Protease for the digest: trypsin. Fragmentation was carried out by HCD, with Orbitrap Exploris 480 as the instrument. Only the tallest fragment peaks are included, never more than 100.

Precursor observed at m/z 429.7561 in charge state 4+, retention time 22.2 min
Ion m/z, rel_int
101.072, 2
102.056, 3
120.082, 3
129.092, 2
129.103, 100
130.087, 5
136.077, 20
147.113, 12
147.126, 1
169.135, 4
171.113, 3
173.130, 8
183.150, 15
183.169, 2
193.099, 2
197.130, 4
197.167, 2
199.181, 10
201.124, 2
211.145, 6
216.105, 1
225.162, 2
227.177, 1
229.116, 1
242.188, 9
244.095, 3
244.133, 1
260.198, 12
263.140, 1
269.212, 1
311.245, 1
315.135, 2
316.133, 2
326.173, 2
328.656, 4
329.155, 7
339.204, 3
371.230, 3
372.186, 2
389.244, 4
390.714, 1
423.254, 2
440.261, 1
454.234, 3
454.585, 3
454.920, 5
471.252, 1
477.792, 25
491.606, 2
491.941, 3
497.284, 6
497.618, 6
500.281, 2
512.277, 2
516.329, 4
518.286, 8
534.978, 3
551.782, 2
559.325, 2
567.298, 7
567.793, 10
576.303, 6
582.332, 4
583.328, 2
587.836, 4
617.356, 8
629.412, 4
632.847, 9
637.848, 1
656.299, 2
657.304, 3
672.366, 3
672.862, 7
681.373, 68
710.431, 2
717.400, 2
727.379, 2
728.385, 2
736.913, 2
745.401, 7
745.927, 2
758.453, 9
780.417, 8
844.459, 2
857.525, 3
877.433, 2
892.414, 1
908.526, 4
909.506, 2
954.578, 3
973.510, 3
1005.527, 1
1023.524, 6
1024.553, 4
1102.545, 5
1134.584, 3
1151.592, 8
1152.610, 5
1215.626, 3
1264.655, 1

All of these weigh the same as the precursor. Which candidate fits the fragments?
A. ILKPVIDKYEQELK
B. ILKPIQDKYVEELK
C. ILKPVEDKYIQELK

The answer is B. The number of matched b and y ions is 10 for A, 17 for B and 10 for C.

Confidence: secure, 99%
Fragment annotation: Imm-Q (101.072); Imm-E (102.056); y1-H2O+ (129.103); y1-NH3+ (130.087); Imm-Y (136.077); y1+ (147.113); b3-H2O++ (169.135); int. PI-CO (183.150); a2+ (199.181); int. PI (211.145); b2+ (227.177); y2-H2O+ (242.188); int. QD (244.095); int. DK (244.133); y2+ (260.198); int. YV (263.140); int. PIQ (339.204); y3-H2O+ (371.230); y3+ (389.244); y6++ (390.714); int. PIQD (454.234); y11+++ (454.585); y11+++ M+1 (454.920); y12+++ (497.284); y12+++ M+1 (497.618); y4-H2O+ (500.281); y8++ (512.277); y4+ (518.286); y13+++ (534.978); y9-H2O++ (567.298); y9-NH3++ (567.793); y9++ (576.303); int. PIQDK (582.332); y5+ (617.356); y10++ (632.847); y11-H2O++ (672.366); y11-NH3++ (672.862); y11++ (681.373); y12-NH3++ (736.913); y6+ (780.417); y7+ (908.526); y8-H2O+ (1005.527); y9-NH3+ (1134.584); y9+ (1151.592)